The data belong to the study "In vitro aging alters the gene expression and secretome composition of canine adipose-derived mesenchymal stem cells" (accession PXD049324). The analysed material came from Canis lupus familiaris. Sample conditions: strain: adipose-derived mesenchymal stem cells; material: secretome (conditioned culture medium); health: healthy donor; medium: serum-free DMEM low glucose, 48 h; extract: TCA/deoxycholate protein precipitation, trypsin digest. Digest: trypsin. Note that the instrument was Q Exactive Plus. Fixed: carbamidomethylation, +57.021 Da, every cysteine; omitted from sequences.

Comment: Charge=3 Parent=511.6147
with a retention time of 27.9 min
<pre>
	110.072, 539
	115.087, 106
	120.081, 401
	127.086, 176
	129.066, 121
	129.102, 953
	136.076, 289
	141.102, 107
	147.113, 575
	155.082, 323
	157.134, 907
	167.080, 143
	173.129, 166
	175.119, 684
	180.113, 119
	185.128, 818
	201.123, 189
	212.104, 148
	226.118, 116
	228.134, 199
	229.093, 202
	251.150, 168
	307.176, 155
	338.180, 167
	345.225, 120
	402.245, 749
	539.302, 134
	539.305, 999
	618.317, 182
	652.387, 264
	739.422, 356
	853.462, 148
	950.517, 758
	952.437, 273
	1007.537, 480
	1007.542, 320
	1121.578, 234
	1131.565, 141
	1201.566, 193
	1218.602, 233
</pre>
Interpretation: LAINNGPNSLHGGIR (99%)
Modified residues: none; Precursor mass error: +0.2 ppm; Intensity explained: 69%; Cleavages seen: 12 of 14; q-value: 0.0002; Residues whose order the peaks leave open: L1-A2, G13-I14
What each peak is: {"y1": 175.119, "y3": 345.225, "y4": 402.245, "y5": 539.305, "y6": 652.387, "y7": 739.422, "y8": 853.462, "y9": 950.517, "y10": 1007.537, "y11": 1121.578, "y12^2": 618.317, "b2": 185.128, "y12-17": 1218.602, "a2": 157.134, "internal GP-28": 127.086, "internal GP": 155.082, "internal SL-28": 173.129, "internal SL": 201.123, "internal PN": 212.104, "internal IN": 228.134, "internal NN": 229.093, "internal LH": 251.150, "internal SLH": 338.180, "Imm-H": 110.072}